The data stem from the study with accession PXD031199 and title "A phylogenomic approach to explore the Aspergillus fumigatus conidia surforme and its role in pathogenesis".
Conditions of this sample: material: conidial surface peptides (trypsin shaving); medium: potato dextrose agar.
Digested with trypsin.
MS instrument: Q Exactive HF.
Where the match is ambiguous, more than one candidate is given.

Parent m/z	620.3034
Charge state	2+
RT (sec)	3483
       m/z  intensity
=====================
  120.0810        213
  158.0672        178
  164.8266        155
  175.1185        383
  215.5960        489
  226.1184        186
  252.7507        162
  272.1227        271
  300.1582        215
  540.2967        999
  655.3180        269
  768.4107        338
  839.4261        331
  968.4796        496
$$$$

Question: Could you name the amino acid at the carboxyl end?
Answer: Arginine, i.e. R.

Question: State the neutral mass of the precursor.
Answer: 1238.592 Da, i.e. (m/z − 1.00728) × 2.

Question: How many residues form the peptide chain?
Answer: Peptide length = 11 residues.

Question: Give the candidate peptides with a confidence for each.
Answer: DGVEAIDFFAR
Match probability: 99%

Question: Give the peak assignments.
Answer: 120.0810 immonium F, 175.1185 y1, 272.1227 b3, 540.2967 y4, 655.3180 y5, 768.4107 y6, 839.4261 y7, 968.4796 y8

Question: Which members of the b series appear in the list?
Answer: b3.

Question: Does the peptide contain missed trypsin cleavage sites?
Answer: No missed cleavages.

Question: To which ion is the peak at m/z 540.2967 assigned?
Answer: m/z 540.2967 = y4; the last 4 residues (FFAR), charge 1+.